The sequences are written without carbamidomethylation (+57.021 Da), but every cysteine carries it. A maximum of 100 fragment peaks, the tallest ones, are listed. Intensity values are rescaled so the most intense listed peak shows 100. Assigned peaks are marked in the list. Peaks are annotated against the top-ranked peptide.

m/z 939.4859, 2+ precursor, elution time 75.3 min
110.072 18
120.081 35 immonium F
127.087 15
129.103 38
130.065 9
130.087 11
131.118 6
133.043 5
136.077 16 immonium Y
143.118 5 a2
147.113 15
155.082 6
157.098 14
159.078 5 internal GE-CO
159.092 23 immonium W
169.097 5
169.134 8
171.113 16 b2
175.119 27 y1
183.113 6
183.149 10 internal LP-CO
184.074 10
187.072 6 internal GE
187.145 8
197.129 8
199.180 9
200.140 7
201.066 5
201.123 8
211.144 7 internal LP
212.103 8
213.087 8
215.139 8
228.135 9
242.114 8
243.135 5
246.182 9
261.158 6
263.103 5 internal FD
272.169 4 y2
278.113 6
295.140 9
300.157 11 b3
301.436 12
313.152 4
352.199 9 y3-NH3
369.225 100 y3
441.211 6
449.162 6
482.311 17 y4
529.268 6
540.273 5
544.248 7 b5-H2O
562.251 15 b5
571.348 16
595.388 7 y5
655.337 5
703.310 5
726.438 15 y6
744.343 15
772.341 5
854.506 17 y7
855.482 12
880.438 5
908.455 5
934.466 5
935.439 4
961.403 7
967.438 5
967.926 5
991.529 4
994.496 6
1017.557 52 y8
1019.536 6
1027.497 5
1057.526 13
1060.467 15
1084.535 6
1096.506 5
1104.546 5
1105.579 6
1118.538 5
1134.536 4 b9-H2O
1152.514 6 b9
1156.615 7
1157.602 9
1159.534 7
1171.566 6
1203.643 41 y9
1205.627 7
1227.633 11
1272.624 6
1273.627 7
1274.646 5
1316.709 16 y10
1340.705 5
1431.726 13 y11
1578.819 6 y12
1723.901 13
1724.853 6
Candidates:
* IGEFDLWYQMILPPR, probability 99%
Chemical formula: C90H132N20O22S; Error: +1.4 ppm; Matched intensity: 46%; Bonds covered: 13 of 14; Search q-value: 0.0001; Source protein: Acta1 protein (dpp4, B5DDZ4); Location: 500-514; Observed mass: 1876.957 Da; Stretches of unproven order: I1-G2

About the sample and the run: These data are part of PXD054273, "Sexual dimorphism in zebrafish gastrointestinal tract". The origin of the sample is Danio rerio. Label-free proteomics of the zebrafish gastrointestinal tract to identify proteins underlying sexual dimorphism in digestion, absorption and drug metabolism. Sample conditions: material: gastrointestinal tract. Digestion was done with trypsin. Spectra were acquired by HCD fragmentation; the instrument was Q Exactive HF.